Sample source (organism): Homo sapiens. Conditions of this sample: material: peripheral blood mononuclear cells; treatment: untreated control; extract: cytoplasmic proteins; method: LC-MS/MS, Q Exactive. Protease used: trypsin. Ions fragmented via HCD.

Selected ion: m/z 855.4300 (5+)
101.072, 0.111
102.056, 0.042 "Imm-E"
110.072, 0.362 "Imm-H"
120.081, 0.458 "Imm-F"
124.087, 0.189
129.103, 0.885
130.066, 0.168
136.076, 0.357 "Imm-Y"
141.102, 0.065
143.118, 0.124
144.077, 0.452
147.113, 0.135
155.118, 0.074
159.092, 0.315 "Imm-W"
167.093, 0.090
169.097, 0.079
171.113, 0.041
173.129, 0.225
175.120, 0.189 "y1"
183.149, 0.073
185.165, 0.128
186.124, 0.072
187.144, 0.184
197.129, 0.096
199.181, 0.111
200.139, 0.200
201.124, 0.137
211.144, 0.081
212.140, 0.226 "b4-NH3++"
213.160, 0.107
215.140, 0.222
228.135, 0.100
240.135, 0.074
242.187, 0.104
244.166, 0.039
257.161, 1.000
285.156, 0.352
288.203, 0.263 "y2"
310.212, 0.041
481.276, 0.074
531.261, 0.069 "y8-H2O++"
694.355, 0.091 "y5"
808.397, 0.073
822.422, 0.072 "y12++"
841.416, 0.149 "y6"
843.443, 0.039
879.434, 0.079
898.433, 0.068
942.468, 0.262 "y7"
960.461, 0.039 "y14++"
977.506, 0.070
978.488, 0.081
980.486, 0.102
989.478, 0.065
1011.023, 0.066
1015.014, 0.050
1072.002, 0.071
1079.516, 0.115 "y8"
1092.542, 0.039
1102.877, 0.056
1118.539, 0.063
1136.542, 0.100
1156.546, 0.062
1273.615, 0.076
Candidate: RGILTLKYPMEHGIITNWDDM[Oxidation]EKIWHHTFYNELR
Estimated probability: 30%
Alternative assignments: RGILTLKYPM[Oxidation]EHGIITNWDDMEKIWHHTFYNELR - 25%
Measured neutral mass: 4272.114 Da